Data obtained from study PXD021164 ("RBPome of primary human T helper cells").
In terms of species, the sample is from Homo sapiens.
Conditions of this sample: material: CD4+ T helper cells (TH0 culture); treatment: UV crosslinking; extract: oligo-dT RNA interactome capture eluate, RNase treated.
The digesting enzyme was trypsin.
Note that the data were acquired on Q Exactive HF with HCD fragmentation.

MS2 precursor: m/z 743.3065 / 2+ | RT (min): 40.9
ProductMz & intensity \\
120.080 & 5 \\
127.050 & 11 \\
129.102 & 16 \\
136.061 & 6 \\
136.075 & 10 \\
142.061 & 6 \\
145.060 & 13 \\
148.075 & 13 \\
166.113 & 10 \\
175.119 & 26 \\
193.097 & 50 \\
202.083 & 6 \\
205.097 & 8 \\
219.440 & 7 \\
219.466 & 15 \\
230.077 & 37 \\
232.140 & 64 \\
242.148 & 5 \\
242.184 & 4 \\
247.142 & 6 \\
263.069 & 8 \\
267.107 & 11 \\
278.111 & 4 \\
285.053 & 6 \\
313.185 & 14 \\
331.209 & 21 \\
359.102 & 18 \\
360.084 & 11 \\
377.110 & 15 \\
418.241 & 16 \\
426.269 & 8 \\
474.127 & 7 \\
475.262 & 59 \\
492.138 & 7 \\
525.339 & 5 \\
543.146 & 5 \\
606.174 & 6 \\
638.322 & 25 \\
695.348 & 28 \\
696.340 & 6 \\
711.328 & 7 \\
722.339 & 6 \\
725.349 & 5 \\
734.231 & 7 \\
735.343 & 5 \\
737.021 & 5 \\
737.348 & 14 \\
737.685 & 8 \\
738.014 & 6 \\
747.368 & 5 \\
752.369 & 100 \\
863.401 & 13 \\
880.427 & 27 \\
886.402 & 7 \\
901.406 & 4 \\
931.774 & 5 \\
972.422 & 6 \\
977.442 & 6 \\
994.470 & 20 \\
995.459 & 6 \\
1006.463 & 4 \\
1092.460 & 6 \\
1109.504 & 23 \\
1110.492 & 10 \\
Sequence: [Carbamidomethyl]-DGM[Oxidation]DNQGGYGSVGR (55%); D[Carbamidomethyl]GM[Oxidation]DNQGGYGSVGR (20%)
Localization is not certain.
Fragment assignments (top candidate):
175.12	y1 +R
232.14	y2 +G
331.21	y3 +V
418.24	y4 +S
475.26	y5 +G
638.32	y6 +Y
695.35	y7 +G
752.37	y8 +G
880.43	y9 +Q
994.47	y10 +N
1109.50	y11 +D
230.08	b2 +[Carbamidomethyl]-DG
377.11	b3 +M[Oxidation]
492.14	b4 +D
735.34	y8-NH3
863.40	y9-NH3
977.44	y10-NH3
1092.46	y11-NH3
359.10	b3-H2O
474.13	b4-H2O
145.06	a1
202.08	a2
263.07	int M[Oxidation]D
278.11	int GGY
136.08	imm Y